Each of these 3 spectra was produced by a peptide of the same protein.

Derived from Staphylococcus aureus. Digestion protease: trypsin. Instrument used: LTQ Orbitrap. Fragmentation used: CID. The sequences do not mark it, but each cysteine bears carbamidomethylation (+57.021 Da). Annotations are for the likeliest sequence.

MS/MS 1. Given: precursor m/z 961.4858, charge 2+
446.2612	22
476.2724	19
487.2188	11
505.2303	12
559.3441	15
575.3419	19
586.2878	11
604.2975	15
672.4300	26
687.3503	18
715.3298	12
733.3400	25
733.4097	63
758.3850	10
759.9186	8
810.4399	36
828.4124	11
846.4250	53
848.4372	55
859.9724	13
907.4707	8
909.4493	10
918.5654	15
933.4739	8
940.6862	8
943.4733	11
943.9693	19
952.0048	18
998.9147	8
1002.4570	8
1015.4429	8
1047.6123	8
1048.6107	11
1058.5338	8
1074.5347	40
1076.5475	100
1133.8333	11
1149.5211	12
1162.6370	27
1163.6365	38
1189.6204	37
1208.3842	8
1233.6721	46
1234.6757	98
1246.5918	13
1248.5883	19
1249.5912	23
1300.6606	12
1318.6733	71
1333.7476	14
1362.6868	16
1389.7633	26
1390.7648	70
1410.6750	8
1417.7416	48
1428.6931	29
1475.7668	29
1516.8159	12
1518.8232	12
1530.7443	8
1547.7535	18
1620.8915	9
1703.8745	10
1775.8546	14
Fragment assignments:
- 476.2724: y4
- 487.2188: b4-18
- 505.2303: b4
- 575.3419: y5
- 586.2878: b5-18
- 604.2975: b5
- 715.3298: b6-18
- 733.3400: b6
- 733.4097: y7
- 828.4124: b7-18
- 846.4250: b7
- 848.4372: y8
- 1058.5338: y10-18
- 1074.5347: b9
- 1076.5475: y10
- 1246.5918: b11
- 1300.6606: y12-18
- 1318.6733: y12
- 1417.7416: y13
- 1428.6931: b13-18
- 1516.8159: y14
- 1547.7535: b14
- 1775.8546: b16
Proposed peptides:
* EFEVVEIDLDGTVTDLK (0.99)

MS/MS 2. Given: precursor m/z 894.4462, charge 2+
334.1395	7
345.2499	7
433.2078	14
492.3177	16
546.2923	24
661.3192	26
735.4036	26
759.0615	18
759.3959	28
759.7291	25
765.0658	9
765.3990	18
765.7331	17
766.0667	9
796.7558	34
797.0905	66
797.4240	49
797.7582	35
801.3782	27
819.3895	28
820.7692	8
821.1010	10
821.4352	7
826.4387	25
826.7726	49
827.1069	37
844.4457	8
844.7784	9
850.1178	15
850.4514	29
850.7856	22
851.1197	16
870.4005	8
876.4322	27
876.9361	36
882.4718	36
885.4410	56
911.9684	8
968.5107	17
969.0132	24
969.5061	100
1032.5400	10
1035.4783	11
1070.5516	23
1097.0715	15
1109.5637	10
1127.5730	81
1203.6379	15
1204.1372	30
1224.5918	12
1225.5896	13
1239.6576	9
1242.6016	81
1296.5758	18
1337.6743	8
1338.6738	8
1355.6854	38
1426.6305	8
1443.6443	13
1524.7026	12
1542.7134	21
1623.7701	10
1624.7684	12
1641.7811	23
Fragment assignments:
- 334.1395: b3
- 345.2499: y3
- 433.2078: b4
- 492.3177: y4
- 546.2923: b5
- 661.3192: b6
- 735.4036: y6
- 801.3782: b8-18
- 819.3895: b8
- 882.4718: y7
- 885.4410: parent-18^2+
- 969.5061: y8
- 1035.4783: b10-18
- 1070.5516: y9
- 1109.5637: y10-18
- 1127.5730: y10
- 1224.5918: y11-18
- 1225.5896: y11-18 isotope
- 1242.6016: y11
- 1296.5758: b12
- 1337.6743: y12-18
- 1338.6738: y12-18 isotope
- 1355.6854: y12
- 1443.6443: b13
- 1524.7026: b14-18
- 1542.7134: b14
- 1623.7701: b15-18
- 1624.7684: b15-18 isotope
- 1641.7811: b15
Proposed peptides:
* GFEVLDGTSFNEFVVK (0.99)

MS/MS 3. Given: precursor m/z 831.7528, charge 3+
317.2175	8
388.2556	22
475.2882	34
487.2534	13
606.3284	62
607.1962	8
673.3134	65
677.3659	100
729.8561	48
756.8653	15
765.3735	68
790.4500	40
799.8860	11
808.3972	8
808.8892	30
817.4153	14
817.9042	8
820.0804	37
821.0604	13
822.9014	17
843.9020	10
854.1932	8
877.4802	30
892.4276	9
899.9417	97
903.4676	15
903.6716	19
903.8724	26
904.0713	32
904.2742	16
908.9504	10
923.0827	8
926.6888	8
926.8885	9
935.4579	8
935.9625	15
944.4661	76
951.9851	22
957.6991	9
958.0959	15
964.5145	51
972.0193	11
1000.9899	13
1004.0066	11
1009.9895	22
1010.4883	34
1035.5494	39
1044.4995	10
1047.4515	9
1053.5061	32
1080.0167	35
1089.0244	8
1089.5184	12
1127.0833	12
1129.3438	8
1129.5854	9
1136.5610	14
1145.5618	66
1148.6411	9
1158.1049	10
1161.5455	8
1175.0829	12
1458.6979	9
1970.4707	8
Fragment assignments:
- 317.2175: y3
- 388.2556: y4
- 475.2882: y5
- 487.2534: b5
- 606.3284: y6
- 677.3659: y7
- 790.4500: y8
- 877.4802: y9
- 964.5145: y10
- 1004.0066: y20^2+
- 1035.5494: y11
- 1047.4515: b10
- 1148.6411: y12
- 1458.6979: b14
Proposed peptides:
* ATSNICSNQALNALASSIAMSALGK (0.99)

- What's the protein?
  Probable glycine dehydrogenase (decarboxylating) subunit 1 (gcvPA, P64217).

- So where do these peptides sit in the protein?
  EFEVVEIDLDGTVTDLK (181-197), ATSNICSNQALNALASSIAMSALGK (325-349), GFEVLDGTSFNEFVVK (374-389).

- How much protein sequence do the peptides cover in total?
  In residues: 58 of 448, or 13%.